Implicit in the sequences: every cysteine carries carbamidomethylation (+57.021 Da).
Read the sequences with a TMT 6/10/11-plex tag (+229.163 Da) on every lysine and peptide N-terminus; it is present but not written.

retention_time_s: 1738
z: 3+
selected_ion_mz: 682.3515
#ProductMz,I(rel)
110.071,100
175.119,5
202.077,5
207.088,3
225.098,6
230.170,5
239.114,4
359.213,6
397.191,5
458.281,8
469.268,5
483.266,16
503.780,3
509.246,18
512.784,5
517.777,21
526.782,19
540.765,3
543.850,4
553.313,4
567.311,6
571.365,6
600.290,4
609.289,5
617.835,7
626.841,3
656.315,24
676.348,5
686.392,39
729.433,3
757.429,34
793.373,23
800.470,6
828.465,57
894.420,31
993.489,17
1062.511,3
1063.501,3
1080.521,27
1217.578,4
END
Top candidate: EVLDAAHSVTHFGYGGR - firm
Mods: only the fixed ones
Intensity explained: 95%
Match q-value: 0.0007
Measured neutral mass: 2044.033 Da
Ion assignments: y1 175.119 | y5 509.246 | y6 656.315 | y7 793.373 | y7++ 397.191 | y8 894.420 | y9 993.489 | y10 1080.521 | y10++ 540.765 | y11 1217.578 | y11++ 609.289 | b1 359.213 | b2 458.281 | b3 571.365 | b4 686.392 | b5 757.429 | b6 828.465 | b7++ 483.266 | b8++ 526.782 | b10++ 626.841 | y10-H2O 1062.511 | y10-NH3 1063.501 | y11-H2O++ 600.290 | b8-H2O++ 517.777 | b9-H2O++ 567.311 | b10-H2O++ 617.835 | a5 729.433 | a6 800.470 | p-H2O+++ 676.348 | int(HS-H2O) 207.088 | int(HS) 225.098 | int(TH) 239.114 | imm(H) 110.071 | cleaved tag 230.170

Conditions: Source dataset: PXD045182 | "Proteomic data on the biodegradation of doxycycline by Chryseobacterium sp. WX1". Sample origin: Chryseobacterium sp. P567. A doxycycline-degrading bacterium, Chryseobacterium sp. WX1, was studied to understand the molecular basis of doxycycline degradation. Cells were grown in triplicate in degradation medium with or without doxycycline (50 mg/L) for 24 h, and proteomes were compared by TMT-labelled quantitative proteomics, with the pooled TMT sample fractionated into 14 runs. Conditions of this sample: strain: WX1; material: cells; time: 24 h; medium: doxycycline degradation medium. Protease used: trypsin. Fragmentation: HCD; instrument: Orbitrap Exploris 480.